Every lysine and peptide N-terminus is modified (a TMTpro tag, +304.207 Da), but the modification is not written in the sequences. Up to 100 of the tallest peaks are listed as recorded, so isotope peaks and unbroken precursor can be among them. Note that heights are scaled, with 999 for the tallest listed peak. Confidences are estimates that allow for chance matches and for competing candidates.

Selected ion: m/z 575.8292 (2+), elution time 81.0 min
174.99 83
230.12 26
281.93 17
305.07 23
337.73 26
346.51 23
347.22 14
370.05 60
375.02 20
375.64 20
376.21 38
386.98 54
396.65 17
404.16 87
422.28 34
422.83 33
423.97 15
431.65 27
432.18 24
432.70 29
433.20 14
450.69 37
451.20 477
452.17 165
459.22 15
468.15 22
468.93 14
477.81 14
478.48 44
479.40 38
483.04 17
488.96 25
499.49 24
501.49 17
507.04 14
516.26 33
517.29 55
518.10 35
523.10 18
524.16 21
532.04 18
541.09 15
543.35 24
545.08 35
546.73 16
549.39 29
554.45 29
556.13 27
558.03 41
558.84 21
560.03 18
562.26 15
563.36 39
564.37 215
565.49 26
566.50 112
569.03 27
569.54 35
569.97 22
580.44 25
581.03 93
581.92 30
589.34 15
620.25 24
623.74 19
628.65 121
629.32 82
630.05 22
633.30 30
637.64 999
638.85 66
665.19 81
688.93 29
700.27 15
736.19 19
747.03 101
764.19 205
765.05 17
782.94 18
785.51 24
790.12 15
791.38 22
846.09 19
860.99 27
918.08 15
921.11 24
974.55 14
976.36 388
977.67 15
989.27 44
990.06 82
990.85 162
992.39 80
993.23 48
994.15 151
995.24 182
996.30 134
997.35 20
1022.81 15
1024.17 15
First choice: VNFVPDR (75%)
Fragment ions: y1 at 174.99; y3-NH3 at 370.05; a1 at 376.21; y3 at 386.98; b1 at 404.16; y4-H2O at 468.15; prec-H2O^2 at 566.50; b3 at 665.19; b4 at 764.19; b4 iso1 at 765.05; b6 at 976.36

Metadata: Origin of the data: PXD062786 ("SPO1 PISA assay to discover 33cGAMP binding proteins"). The analysed material came from Bacillus phage SPO1. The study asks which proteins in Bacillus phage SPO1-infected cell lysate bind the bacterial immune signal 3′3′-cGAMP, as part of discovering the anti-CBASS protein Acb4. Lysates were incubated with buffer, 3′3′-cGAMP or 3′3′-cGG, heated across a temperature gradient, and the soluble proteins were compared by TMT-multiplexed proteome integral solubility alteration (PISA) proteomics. Conditions of this sample: material: phage-infected cell lysate; extract: soluble protein after heat treatment (PISA); multiplexed conditions: buffer control, 3′3′-cGAMP 200 µM, 3′3′-cGG 200 µM; heat gradient 48–58 °C. Enzyme: trypsin. The instrument in this experiment was Orbitrap Eclipse; ions were fragmented by CID. Fragments were measured at unit resolution, so match them within 0.5 m/z.